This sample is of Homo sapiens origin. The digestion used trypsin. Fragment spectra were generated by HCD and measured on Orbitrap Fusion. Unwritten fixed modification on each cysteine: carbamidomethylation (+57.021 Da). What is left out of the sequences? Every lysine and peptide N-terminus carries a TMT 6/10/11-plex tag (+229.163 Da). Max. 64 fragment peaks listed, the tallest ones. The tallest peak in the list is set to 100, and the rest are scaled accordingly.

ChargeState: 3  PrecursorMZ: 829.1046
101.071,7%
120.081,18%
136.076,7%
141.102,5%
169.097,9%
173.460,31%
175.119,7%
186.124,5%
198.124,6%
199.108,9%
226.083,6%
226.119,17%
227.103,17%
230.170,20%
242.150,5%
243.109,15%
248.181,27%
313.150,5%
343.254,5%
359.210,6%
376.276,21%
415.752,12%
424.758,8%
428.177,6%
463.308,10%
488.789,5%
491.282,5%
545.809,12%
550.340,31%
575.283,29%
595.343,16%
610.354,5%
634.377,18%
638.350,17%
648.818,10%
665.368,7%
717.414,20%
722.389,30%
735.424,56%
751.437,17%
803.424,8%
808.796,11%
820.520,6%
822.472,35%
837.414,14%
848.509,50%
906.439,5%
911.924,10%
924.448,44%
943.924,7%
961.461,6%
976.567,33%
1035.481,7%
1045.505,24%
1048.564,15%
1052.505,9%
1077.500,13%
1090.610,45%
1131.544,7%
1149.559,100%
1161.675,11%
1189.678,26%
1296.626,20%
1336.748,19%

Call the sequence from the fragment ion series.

Precursor: m/z 829.1046; charge: 3+; neutral mass: 2484.292 Da.

From the C-terminus, the y series, with water plus one proton (19.018) as its origin:
y1 376.276: +357.258 = K(+229.16)
y2 463.308: +87.032 = S
y3 550.340: +87.032 = S
y4 665.368: +115.028 = D
y5 722.389: +57.021 = G
y6 837.414: +115.025 = D
y7 924.448: +87.034 = S
y8 1052.505: +128.057 = Q
y9 1149.559: +97.054 = P
y10 1296.626: +147.067 = F
The gap from the last y ion to the whole peptide (MH+) is 1188.67, which corresponds to unidentified residues

The b ions, taken from the N-terminus, build up from a proton (1.007):
b1 343.254: +342.247 = L/I with the terminal +229.16
b(n) 634.377: +291.123 = perhaps Q + Y (order unknown)
b(n) 735.424: +101.047 = T
b(n) 848.509: +113.085 = L/I
b(n) 976.567: +128.058 = Q
b(n) 1090.610: +114.043 = N
b(n) 1189.678: +99.068 = V
b(n) 1336.748: +147.070 = F

Sequence with mass gaps: L<291.123>TLQNVFPQSDGDSSK. Each L may be isoleucine.

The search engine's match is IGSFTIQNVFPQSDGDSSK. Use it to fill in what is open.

GSF accounts for the 291.123 gap (calc. 291.122).
Its calculated mass is 2484.290 Da, and the precursor gives 2484.292.

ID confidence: 0.99
Fragment ions:
101.07,imm(Q)
120.08,imm(F)
198.12,internal PQ-CO
226.12,internal PQ
230.17,whole tag
242.15,internal IQ
243.11,internal QN
313.15,internal PQS
343.25,b1
376.28,y1
428.18,internal PQSD
463.31,y2
550.34,y3
575.28,y9^2+
634.38,b4
648.82,y10^2+
665.37,y4
717.41,b5-H2O
722.39,y5
735.42,b5
837.41,y6
848.51,b6
906.44,y7-H2O
924.45,y7
976.57,b7
1035.48,y8-NH3
1052.51,y8
1090.61,b8
1131.54,y9-H2O
1149.56,y9
1189.68,b9
1296.63,y10
1336.75,b10